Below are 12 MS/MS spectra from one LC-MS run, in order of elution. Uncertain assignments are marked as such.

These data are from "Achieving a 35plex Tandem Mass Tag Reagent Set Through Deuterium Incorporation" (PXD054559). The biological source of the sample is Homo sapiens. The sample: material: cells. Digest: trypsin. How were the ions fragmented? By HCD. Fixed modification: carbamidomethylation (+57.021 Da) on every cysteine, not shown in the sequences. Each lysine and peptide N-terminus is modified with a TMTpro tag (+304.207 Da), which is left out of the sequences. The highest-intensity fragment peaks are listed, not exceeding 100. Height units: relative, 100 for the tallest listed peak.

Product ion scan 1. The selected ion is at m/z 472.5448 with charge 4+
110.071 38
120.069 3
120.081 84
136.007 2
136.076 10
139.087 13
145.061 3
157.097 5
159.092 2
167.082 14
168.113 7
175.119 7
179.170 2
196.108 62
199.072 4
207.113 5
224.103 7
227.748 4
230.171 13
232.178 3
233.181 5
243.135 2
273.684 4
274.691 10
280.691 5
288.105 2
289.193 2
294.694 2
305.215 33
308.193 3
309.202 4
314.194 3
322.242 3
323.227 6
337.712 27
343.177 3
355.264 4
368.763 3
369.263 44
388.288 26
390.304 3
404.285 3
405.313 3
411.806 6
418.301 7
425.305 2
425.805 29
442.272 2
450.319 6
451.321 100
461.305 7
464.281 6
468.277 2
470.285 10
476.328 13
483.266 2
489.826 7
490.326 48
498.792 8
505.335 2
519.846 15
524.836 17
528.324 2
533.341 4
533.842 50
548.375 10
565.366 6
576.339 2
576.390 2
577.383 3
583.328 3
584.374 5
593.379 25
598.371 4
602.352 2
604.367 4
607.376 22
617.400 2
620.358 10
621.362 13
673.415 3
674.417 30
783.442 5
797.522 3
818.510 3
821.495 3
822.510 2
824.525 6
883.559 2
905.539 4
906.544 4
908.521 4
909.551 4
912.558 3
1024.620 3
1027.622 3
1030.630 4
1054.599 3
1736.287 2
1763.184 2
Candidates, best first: {"KIESFGS[Dehydrated]PK": "probable"}
Cleavages seen: 8 of 8
Organism: Homo sapiens
Assignments: immonium F 120.081, S[Dehydrated]P-CO internal 139.087, S[Dehydrated]P internal 167.082, GS[Dehydrated]P internal 224.103, IE internal 243.135, y2++ 274.691, intact tag 305.215, y3++ 309.202, y4++ 337.712, b1++ 369.263, b2++ 425.805, y1 451.321, b3++ 490.326, b4-H2O++ 524.836, b4++ 533.842, y2 548.375, b5-H2O++ 598.371, b5++ 607.376, y3 617.400, y4 674.417, y6 908.521

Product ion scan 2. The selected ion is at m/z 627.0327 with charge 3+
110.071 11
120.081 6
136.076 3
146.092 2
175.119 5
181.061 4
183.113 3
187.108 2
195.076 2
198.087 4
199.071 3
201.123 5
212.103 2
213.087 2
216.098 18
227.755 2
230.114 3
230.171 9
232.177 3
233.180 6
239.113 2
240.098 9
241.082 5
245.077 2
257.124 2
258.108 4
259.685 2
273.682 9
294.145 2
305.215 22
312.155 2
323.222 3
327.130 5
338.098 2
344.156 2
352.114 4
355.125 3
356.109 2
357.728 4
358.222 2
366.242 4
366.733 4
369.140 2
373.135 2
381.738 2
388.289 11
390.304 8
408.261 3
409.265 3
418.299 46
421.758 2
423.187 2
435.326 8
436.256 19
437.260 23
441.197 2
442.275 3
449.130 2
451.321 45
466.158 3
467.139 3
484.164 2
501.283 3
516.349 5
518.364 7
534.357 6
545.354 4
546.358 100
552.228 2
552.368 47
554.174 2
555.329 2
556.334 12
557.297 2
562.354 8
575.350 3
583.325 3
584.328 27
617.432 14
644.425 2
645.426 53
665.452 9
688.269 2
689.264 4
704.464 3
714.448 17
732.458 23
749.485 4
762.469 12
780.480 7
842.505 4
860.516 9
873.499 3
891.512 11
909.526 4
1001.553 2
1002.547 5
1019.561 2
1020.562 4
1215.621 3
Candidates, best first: no confident match

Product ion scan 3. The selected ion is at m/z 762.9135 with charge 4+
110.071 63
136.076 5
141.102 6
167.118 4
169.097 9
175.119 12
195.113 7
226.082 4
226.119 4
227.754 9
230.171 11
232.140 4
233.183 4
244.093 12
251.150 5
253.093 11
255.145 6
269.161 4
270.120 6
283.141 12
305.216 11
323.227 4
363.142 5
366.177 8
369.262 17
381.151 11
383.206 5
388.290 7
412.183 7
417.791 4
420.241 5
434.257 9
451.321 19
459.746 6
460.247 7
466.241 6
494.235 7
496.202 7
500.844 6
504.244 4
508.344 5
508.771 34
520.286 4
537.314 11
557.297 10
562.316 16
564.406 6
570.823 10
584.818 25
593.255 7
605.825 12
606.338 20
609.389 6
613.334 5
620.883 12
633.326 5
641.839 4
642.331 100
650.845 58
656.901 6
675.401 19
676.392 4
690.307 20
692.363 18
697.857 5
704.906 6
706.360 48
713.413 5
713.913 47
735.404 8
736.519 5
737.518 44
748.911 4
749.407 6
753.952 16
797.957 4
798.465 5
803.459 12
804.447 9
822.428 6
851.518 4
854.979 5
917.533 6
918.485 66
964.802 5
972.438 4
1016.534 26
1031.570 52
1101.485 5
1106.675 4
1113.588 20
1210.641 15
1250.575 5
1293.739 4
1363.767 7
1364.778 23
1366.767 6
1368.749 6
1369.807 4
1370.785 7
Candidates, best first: {"KPPPPDADPANEPPPPGPMPPAPR as its M+1 isotope": "secure"}
Cleavages seen: 14 of 23
Organism: Homo sapiens
Assignments: y1 175.119, y2-NH3 255.145, y5++ 269.161, PAN internal 283.141, intact tag 305.216, b1++ 369.262, y7++ 383.206, PANE internal 412.183, b2++ 417.791, y9++ 460.247, PPDAD internal 496.202, PPPPD internal 504.244, y10++ 508.771, y5-NH3 520.286, y5 537.314, y11++ 557.297, PPPDAD internal 593.255, y12++ 605.825, b6++ 620.883, b8-H2O++ 704.906, b8++ 713.913, b1 737.518, b10++ 797.957, b10++ 13C 798.465, y8 822.428, b11++ 854.979, y10 1016.534, y11 1113.588, y12 1210.641

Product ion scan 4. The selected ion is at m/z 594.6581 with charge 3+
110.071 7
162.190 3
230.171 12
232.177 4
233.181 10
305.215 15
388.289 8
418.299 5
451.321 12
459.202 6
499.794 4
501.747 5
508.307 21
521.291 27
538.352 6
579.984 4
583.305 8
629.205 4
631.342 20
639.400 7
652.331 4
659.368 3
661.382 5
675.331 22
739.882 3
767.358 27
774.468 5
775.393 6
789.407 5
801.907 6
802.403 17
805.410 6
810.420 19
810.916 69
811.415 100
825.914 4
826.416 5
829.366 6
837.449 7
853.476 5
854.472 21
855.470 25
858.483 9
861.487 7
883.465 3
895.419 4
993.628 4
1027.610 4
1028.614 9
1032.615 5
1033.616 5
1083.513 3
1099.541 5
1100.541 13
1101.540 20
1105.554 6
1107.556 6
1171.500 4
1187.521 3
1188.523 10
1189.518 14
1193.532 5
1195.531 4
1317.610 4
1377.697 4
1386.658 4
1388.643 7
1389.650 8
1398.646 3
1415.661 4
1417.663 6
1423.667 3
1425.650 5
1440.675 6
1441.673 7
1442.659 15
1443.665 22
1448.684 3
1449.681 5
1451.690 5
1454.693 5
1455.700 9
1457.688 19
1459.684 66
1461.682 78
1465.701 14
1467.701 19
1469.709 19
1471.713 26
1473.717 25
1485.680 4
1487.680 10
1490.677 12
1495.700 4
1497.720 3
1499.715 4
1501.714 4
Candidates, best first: not identified

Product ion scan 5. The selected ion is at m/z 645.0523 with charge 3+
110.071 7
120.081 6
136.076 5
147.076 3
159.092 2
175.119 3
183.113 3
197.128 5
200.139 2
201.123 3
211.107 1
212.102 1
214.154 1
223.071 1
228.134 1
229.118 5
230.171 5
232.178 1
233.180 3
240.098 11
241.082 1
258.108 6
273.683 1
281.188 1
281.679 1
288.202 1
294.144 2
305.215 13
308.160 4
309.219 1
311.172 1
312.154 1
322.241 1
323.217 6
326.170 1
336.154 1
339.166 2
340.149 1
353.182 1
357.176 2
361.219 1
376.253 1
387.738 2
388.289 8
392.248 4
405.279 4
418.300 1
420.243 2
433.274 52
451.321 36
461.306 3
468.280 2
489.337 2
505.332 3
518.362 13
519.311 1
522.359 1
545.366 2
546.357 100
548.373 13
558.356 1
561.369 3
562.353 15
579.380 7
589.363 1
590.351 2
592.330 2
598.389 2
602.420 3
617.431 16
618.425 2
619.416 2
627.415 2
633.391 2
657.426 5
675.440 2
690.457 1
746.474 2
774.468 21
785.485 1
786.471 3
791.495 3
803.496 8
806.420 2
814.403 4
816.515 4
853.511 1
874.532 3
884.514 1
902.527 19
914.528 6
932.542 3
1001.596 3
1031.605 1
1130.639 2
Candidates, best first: {"QLVEQVEQ[Ammonia-loss]IQK": "outside chance"}
Assignments: QV-CO internal 200.139, VE-CO internal 201.123, VE-H2O internal 211.107, EQ[Ammonia-loss]-H2O internal 223.071, QV internal 228.134, VE internal 229.118, EQ-H2O internal 240.098, EQ[Ammonia-loss] internal 241.082, EQ internal 258.108, y2-NH3++ 281.679, intact tag 305.215, VEQ-H2O internal 339.166, VEQ[Ammonia-loss] internal 340.149, Q[Ammonia-loss]IQ internal 353.182, VEQ internal 357.176, a1 405.279, b1 433.274, y1 451.321, a2 518.362, b2 546.357, y2-H2O 561.369, y2-NH3 562.353, y2 579.380, a3 617.431, b3-H2O 627.415, y3-NH3 675.440, a4 746.474, b4 774.468, y4-H2O 785.485, y4-NH3 786.471, y4 803.496, a5 874.532, b5-H2O 884.514, b5 902.527, y5-H2O 914.528, y5 932.542, b6 1001.596, y6 1031.605, b7 1130.639

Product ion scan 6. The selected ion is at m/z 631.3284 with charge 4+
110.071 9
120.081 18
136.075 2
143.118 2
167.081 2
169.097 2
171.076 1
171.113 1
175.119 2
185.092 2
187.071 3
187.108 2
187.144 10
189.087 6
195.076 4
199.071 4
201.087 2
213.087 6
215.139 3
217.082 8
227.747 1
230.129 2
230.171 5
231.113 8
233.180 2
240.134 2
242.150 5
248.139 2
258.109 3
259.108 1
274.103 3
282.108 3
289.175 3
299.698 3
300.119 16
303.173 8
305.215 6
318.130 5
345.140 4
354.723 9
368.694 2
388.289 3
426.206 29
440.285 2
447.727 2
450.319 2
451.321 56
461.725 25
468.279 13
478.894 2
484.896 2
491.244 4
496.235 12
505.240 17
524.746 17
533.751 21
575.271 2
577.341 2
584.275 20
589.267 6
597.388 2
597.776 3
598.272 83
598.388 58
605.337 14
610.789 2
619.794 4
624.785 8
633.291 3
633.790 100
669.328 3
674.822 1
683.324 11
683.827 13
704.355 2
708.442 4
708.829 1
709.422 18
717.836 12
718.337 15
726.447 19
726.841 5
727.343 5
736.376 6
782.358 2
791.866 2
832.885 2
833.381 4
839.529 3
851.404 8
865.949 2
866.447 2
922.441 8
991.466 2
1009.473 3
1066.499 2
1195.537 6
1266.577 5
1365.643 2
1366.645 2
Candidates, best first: {"YHMDASGEAVSETLQFK as its M+1 isotope": "secure"}
Cleavages seen: 15 of 16
Organism: Homo sapiens
Assignments: immonium H 110.071, immonium F 120.081, immonium Y 136.075, AV-CO internal 143.118, VS-H2O internal 169.097, AV internal 171.113, DA internal 187.071, VS internal 187.108, TL-CO internal 187.144, SE-CO internal 189.087, SE-H2O internal 199.071, EA internal 201.087, TL internal 215.139, SE internal 217.082, LQ internal 242.150, GEA internal 258.109, DAS internal 274.103, y2++ 299.698, SET-H2O internal 300.119, b2++ 303.173, intact tag 305.215, SET internal 318.130, ASGE internal 345.140, b3++ 368.694, b4++ 426.206, a1 440.285, y1 451.321, b5++ 461.725, b1 468.279, b6-H2O++ 496.235, b6++ 505.240, b7-H2O++ 524.746, b7++ 533.751, a2 577.341, b8-H2O++ 589.267, b8++ 598.272, y2 598.388, b2 605.337, b9-H2O++ 624.785, b9++ 633.790, b10++ 683.324, b10++ 13C 683.827, y3-NH3 709.422, b11-H2O++ 717.836, b11-H2O++ 13C 718.337, y3 726.447, b11++ 726.841, b11++ 13C 727.343, b3 736.376, b12-H2O++ 782.358, b13-H2O++ 832.885, b13-H2O++ 13C 833.381, y4 839.529, b4 851.404, b5 922.441, b6-H2O 991.466, b6 1009.473, b7 1066.499, b8 1195.537, b9 1266.577, b10 1365.643, b10 13C 1366.645

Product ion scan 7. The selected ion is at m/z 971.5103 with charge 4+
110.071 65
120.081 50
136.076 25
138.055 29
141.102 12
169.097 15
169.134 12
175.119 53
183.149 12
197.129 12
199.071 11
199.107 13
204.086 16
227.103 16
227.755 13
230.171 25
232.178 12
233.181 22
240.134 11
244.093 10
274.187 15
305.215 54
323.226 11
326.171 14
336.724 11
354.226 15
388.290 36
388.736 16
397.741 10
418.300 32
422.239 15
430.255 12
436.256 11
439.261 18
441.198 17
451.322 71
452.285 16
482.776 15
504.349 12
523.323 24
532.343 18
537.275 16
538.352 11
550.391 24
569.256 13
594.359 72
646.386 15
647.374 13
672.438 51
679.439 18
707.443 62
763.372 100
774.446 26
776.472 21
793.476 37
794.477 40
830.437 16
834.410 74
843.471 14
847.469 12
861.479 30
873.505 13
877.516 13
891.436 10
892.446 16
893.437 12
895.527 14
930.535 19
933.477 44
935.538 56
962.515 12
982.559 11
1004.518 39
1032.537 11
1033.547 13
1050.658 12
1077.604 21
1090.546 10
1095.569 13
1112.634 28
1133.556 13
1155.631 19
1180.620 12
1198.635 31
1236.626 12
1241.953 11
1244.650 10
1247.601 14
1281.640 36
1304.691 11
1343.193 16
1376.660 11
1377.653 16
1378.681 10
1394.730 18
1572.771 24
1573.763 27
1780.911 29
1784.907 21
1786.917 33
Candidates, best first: {"FAALSTSSEPAAKPEVDPVENEAVAPEFTNR as its M+1 isotope": "secure"}
Cleavages seen: 19 of 30
Organism: Homo sapiens
Assignments: immonium F 120.081, y1 175.119, PAA internal 240.134, intact tag 305.215, PEV internal 326.171, PEVD internal 441.198, b1 452.285, b2 523.323, y4 537.275, PVENE internal 569.256, b3 594.359, PAAK internal 672.438, b4 707.443, y6 763.372, b5-H2O 776.472, b5 794.477, y7 834.410, b6-H2O 877.516, b6 895.527, y8 933.477, b13++ 935.538, b7 982.559, y9 1004.518, y10 1133.556, b17++ 1155.631, b9-H2O 1180.620, b9 1198.635, y11 1247.601, y12 1376.660, y12 13C 1377.653, y14 1572.771, y14 13C 1573.763

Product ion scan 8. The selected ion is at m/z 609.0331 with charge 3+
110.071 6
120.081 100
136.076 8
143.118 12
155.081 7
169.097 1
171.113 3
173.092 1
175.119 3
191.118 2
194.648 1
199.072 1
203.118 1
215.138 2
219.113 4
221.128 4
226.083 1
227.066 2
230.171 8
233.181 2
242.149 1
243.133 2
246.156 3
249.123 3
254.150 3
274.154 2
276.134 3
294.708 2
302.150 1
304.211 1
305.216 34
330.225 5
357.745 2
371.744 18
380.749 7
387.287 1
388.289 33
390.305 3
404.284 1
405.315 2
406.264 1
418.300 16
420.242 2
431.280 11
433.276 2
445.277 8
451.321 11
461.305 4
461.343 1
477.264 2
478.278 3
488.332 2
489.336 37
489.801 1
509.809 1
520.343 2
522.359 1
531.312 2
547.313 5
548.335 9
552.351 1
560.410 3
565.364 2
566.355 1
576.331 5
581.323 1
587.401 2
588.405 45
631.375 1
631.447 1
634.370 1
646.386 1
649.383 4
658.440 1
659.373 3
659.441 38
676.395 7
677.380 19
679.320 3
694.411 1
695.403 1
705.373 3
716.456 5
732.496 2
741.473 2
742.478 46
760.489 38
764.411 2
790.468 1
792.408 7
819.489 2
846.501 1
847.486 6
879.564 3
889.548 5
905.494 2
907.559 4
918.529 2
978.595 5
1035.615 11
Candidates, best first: unassigned

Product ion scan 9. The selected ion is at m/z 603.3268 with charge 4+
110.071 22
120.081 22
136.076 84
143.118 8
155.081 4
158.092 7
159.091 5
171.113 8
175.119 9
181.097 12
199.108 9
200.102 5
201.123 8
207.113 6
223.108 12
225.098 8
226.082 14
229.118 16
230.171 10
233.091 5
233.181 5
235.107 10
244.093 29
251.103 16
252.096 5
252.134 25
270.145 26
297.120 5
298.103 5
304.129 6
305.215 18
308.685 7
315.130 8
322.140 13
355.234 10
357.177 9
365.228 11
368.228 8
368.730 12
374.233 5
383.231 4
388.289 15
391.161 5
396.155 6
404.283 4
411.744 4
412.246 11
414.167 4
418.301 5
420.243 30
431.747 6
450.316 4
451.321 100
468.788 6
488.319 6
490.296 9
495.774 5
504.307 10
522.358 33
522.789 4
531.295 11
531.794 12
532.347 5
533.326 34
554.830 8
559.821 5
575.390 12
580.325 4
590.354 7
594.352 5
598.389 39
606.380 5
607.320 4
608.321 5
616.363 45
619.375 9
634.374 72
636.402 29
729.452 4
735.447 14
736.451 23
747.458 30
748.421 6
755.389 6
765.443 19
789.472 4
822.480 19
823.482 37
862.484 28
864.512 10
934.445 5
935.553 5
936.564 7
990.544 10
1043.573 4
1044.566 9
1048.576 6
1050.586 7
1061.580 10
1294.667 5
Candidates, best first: {"DLTLDQAYSYAVENAK as its M+1 isotope": "secure"}
Cleavages seen: 13 of 15
Organism: Homo sapiens
Assignments: immonium Y 136.076, AV-CO internal 143.118, AV internal 171.113, QA internal 200.102, LD-CO internal 201.123, AY-CO internal 207.113, YS-CO internal 223.108, LD internal 229.118, YS-H2O internal 233.091, AY internal 235.107, DQ internal 244.093, YS internal 251.103, AYS-H2O internal 304.129, intact tag 305.215, DQA internal 315.130, AYS internal 322.140, LDQ internal 357.177, YSY-H2O internal 396.155, YSY internal 414.167, b1 420.243, y1 451.321, y2 522.358, b2 533.326, a3 606.380, b3-H2O 616.363, y3-NH3 619.375, b3 634.374, y3 636.402, b4-H2O 729.452, b4 747.458, y4-NH3 748.421, y4 765.443, b5 862.484, y5 864.512, y6 935.553, y6 13C 936.564, b6 990.544, b7-H2O 1043.573, b7 1061.580

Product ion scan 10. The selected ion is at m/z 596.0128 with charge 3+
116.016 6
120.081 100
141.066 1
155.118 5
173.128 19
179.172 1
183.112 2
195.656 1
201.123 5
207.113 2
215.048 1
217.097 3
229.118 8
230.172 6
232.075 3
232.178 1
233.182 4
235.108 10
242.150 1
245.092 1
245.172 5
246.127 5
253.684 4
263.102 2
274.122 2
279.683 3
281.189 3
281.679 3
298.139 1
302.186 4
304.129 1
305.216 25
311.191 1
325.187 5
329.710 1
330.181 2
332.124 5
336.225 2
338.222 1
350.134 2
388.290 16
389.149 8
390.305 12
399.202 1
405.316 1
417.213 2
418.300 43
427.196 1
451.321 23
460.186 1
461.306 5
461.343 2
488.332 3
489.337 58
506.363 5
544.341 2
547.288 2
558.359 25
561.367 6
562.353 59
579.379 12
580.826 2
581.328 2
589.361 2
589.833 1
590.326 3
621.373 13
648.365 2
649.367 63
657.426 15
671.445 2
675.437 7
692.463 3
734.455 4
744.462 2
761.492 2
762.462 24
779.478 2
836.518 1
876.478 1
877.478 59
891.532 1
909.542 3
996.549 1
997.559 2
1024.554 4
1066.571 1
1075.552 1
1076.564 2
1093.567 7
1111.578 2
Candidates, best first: {"IACLDFSLQ[Ammonia-loss]K": "outside chance"}
Assignments: immonium F 120.081, SL-CO internal 173.128, SL-H2O internal 183.112, SL internal 201.123, FS-CO internal 207.113, FS-H2O internal 217.097, LD internal 229.118, AC internal 232.075, FS internal 235.108, CL-CO internal 246.127, DF internal 263.102, CL internal 274.122, y2++ 281.679, intact tag 305.216, y3-NH3++ 329.710, DFS-H2O internal 332.124, y3++ 338.222, DFS internal 350.134, CLD internal 389.149, a1 390.305, b1 418.300, y1 451.321, ACLD internal 460.186, a2 461.343, b2 489.337, y2-H2O 544.341, y2 562.353, a3 621.373, b3 649.367, y3-H2O 657.426, y3 675.437, y4-H2O 744.462, b5 877.478, y5-H2O 891.532, y5 909.542, a6 996.549, a6 13C 997.559, b6 1024.554, b7-H2O 1093.567, b7 1111.578

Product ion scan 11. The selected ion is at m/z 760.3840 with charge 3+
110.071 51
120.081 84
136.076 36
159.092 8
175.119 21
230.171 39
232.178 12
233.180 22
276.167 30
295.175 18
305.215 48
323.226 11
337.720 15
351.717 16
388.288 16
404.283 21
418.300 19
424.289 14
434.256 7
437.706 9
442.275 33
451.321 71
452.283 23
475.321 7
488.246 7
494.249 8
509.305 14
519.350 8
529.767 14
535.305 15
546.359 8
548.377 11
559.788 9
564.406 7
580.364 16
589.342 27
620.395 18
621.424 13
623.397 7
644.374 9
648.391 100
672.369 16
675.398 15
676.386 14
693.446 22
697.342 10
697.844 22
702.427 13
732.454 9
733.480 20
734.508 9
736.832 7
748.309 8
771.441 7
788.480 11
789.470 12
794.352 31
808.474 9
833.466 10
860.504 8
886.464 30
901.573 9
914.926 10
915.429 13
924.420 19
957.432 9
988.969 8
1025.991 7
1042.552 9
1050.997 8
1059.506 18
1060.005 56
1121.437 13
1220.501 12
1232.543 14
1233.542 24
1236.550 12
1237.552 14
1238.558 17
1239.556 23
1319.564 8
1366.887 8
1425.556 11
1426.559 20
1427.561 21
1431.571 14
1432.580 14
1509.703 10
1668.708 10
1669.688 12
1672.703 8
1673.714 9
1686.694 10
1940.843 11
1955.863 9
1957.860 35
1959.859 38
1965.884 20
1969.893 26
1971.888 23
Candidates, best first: {"FGYVDFESAEDLEK and a sodium ion in place of a proton (+21.982 Da), position not fixed by the fragments": "favoured"}
Assignments: immonium F 120.081, immonium Y 136.076, intact tag 305.215, a1 424.289, y1 451.321, b1 452.283, b2 509.305, y2 580.364, a3 644.374, b3 672.369, y3 693.446, y9++ 697.342, b4 771.441, y4 808.474, b5 886.464

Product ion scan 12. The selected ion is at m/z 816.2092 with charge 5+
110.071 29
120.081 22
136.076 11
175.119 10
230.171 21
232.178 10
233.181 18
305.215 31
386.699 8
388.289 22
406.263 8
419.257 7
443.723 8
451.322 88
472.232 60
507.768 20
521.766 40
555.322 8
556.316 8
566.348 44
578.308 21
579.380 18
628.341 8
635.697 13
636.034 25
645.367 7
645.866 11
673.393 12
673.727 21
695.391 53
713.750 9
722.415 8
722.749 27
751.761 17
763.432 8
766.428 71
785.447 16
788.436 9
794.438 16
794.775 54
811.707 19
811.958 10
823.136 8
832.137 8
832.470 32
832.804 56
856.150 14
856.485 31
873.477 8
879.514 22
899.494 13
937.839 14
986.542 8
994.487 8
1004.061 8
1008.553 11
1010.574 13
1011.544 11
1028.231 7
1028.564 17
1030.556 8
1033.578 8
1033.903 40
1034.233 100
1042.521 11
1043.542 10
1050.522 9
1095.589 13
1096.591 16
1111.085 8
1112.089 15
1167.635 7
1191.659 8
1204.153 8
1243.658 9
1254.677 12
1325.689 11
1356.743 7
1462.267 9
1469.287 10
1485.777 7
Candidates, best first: {"NHSEGGGVIVNNTESILMSYDHVELTFNDM[Oxidation]K as its M+2 isotope": "uncertain", "NHSEGGGVIVNNTESILM[Oxidation]SYDHVELTFNDMK as its M+2 isotope": "outside chance"}
These differ only in where the modification sits.
Organism: Homo sapiens
Assignments for the first candidate: immonium H 110.071, immonium F 120.081, immonium Y 136.076, intact tag 305.215, b4++ 386.699, b1 419.257, b6++ 443.723, y1 451.322, b7++ 472.232, b8++ 521.766, b2 556.316, b9++ 578.308, y4-CH4SO 763.432, y6-CH4SO 1011.544, b8 1042.521, b10 1254.677